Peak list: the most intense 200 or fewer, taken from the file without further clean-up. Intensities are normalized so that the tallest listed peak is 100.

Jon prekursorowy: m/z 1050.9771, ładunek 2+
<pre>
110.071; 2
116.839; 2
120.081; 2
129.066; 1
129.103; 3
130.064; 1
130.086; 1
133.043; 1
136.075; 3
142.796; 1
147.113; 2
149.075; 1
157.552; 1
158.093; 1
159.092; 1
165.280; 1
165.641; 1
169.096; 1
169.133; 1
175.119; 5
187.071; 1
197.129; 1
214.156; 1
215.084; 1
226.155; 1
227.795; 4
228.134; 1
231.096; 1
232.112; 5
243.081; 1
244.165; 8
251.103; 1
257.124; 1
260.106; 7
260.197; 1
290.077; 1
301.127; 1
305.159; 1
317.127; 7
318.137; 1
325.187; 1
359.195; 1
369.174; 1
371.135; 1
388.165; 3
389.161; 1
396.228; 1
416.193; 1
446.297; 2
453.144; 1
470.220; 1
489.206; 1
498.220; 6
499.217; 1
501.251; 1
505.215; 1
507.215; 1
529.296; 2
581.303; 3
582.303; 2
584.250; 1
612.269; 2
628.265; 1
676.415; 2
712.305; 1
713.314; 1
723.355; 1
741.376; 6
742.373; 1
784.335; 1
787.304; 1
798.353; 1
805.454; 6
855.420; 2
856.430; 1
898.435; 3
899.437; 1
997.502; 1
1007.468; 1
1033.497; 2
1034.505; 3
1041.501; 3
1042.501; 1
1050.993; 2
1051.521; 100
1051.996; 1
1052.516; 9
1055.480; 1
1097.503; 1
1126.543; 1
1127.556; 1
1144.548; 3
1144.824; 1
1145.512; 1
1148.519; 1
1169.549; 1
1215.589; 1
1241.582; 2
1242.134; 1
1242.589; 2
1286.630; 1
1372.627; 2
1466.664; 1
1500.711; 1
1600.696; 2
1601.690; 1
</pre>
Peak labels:
| m/z | ion |
|---|---|
| 147.113 | y1 +K |
| 260.197 | y2 +L |
| 446.297 | y4 +SV |
| 898.435 | y7 +C[Carbamidomethyl]YE |
| 997.502 | y8 +V |
| 1126.543 | y9 +E |
| 1241.582 | y10 +D |
| 1600.696 | y13 +NNM |
| 260.106 | b2 +MQ |
| 388.165 | b3 +Q |
| 501.251 | b4 +L |
| 129.103 | y1-H2O |
| 130.086 | y1-NH3 |
| 243.081 | b2-NH3 |
| 371.135 | b3-NH3 |
| 712.305 | b6-NH3 |
| 232.112 | a2 |
| 453.144 | C[Carbamidomethyl]YE internal |
| 133.043 | C(cam) immonium |
| 136.075 | Y immonium |
| 713.314 | b6-NH3 iso1 |
| 899.437 | y7 iso1 |
| 1127.556 | y9 iso1 |
| 1242.589 | y10 iso1 |
| 1601.690 | y13 iso1 |
Candidates:
1) MQQLNNMDEVC[Carbamidomethyl]YESVLK: 99%
Precursor mass error: +3.4 ppm; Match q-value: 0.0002; Protein match: Activating signal cointegrator 1 complex subunit 3 (Ascc3, E9PZJ8); Protein positions: 695-711; Protein's organism: Mus musculus; Measured neutral mass: 2099.940 Da
Likely interfering peptide: C[Carbamidomethyl]VGVGESDGSIWNPDGIDPK (2+, m/z 1051.48): y2 244.165, b3 317.127, y3 359.195, b4 416.193, y5 529.296, y7 741.376, y8 855.420, y9 1041.501

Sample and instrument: Sample origin: Mus musculus. The proteins were cleaved with trypsin. Tandem mass spectra were obtained on Orbitrap Exploris 480 by means of HCD fragmentation.